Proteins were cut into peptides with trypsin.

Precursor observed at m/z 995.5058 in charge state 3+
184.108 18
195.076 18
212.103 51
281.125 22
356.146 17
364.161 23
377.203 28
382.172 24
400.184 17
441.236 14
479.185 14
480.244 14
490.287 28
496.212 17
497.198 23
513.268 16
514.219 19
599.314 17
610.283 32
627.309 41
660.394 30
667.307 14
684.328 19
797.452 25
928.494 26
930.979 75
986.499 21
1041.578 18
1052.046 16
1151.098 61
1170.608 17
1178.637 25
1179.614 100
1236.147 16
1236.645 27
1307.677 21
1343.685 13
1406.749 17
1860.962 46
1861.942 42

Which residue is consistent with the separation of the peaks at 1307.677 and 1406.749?
A gap of 99.072 fits valine (V), residue mass 99.068.

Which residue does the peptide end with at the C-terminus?
Lysine, i.e. K.

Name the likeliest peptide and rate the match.
NPSTNLGPTLEPEEVVEHLMHGILTEK (confidence 0.99)

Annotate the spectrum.
y3 +TEK: 377.203
y4 +L: 490.287
y6 +GI: 660.394
y7 +H: 797.452
y8 +M: 928.494
y9 +L: 1041.578
y10 +H: 1178.637
y11 +E: 1307.677
y12 +V: 1406.749
y16: 1860.962
y16²⁺: 930.979
y18²⁺ +LE: 1052.046
y20²⁺ +PT: 1151.098
y21²⁺ +G: 1179.614
y22²⁺ +L: 1236.147
y24²⁺ +TN: 1343.685
b2 +NP: 212.103
b4 +ST: 400.184
b6 +NL: 627.309
b7 +G: 684.328
y17-H2O²⁺: 986.499
y21-H2O²⁺: 1170.608
b2-NH3: 195.076
b3-H2O: 281.125
b4-H2O: 382.172
b5-H2O: 496.212
b5-NH3: 497.198
b6-NH3: 610.283
b7-NH3: 667.307
a2: 184.108
a6: 599.314
EPE internal: 356.146
PTLE internal: 441.236
PSTNL internal: 513.268
y22²⁺ 13C: 1236.645